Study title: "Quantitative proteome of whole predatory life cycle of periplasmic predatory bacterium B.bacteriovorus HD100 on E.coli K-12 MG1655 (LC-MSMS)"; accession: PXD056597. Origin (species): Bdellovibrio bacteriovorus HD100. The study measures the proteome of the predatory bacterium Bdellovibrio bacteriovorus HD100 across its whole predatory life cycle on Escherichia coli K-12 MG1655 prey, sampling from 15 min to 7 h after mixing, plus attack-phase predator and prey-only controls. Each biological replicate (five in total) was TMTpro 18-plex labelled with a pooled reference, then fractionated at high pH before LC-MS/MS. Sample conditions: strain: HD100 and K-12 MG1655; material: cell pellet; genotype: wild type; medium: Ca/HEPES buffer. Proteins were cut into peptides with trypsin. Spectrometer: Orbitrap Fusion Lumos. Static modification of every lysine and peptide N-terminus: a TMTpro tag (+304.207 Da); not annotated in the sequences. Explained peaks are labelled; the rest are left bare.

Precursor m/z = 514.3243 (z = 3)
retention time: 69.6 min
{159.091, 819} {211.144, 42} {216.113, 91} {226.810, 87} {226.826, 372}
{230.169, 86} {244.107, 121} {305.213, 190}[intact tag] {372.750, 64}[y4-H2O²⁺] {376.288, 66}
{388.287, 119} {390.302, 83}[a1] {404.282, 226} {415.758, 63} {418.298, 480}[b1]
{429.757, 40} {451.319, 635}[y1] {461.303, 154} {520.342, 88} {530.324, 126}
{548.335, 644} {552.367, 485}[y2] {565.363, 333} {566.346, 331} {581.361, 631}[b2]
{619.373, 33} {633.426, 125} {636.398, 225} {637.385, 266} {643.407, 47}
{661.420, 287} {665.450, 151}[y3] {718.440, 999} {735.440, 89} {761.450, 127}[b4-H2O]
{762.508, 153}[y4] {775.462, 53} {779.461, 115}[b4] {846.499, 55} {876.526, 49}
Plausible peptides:
1) IYPTPLTK [0.99]
Precursor mass error: -0.7 ppm
Explained intensity: 34%
Bond coverage: 6 of 7
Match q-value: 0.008
Taxon: Bdellovibrio bacteriovorus
Precursor neutral mass: 1539.951 Da
Residues whose order the peaks leave open: P3-T4
Apparently also in the isolation window: VGSLGWANK (3+), giving b2 461.30, b3 548.34, y2 565.36, y3 636.40, b4 661.42, b5 718.44